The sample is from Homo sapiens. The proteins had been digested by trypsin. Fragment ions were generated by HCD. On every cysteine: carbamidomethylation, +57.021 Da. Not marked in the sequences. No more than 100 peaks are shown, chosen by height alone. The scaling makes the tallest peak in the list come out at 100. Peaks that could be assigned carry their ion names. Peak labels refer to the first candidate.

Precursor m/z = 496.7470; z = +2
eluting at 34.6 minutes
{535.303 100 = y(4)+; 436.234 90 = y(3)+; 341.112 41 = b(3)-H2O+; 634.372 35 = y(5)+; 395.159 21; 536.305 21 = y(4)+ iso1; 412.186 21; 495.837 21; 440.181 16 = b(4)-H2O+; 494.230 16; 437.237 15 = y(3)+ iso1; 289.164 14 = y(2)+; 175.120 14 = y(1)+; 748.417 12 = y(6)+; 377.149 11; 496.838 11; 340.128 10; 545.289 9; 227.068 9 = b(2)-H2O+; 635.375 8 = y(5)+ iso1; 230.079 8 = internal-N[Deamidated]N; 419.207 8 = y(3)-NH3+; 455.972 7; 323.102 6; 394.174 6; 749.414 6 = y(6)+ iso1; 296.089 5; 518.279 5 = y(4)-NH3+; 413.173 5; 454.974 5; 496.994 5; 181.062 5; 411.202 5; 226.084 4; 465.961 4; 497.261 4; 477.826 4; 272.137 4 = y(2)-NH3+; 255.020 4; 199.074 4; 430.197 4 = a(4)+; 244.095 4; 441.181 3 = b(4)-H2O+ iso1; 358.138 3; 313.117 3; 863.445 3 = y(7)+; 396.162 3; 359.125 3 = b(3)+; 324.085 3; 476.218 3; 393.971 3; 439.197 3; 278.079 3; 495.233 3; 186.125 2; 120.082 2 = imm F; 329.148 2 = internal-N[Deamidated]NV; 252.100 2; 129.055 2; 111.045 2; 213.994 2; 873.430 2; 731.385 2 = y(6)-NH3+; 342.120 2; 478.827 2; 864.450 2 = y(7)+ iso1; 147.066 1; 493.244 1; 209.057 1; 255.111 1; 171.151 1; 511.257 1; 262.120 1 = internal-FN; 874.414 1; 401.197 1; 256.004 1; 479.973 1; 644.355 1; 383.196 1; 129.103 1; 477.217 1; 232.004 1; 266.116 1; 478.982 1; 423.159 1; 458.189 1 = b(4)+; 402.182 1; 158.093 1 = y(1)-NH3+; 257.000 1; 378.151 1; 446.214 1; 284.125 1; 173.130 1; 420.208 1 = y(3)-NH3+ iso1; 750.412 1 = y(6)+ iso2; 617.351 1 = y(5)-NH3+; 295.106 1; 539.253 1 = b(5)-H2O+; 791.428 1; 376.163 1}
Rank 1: EN[Deamidated]NVVFNR
Confidence: moderate
Lower-ranked matches: ENN[Deamidated]VVFNR [very weak]
The fragments leave the site open.
Protein: Mitochondrial import inner membrane translocase subunit TIM44 (TIMM44, O43615); Protein positions: 250-257; Organism: Homo sapiens; Measured neutral mass: 991.479 Da